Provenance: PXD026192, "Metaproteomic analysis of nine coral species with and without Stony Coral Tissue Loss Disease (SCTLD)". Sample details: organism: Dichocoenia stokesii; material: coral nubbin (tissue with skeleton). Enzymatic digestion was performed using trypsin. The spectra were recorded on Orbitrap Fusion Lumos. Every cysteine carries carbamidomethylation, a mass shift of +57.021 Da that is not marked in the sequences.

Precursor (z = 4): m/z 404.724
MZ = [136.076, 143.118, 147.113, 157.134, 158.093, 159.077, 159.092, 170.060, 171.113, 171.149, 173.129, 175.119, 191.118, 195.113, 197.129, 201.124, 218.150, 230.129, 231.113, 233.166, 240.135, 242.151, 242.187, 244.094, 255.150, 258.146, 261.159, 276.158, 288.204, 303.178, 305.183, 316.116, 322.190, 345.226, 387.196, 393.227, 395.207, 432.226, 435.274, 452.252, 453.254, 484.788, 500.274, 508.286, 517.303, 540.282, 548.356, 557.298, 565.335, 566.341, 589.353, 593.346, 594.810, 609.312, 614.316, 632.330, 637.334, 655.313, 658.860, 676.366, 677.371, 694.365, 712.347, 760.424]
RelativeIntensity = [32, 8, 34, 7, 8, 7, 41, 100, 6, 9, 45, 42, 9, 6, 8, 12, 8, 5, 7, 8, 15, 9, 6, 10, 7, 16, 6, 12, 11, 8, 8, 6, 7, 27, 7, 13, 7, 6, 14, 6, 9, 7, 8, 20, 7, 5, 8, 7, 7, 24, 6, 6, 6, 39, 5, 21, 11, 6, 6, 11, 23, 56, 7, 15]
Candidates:
#1 WLKEDALKDQIEK (confidence 0.99)
Chemical formula: C73H118N18O23
Calculated mass: 1614.8617 Da
Bonds covered: 9 of 12
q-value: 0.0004
Fragment matches: y1 = 147.113, Imm-W = 159.092, y2-H2O = 258.146, y2 = 276.158, int. EDA = 316.116, y4-NH3 = 500.274, y4 = 517.303, b4-NH3 = 540.282, b4 = 557.298, y10 2+ = 594.810, b10 2+ = 614.316, y5 = 632.330, b5-NH3 = 655.313, y11 2+ = 658.860, y6 = 760.424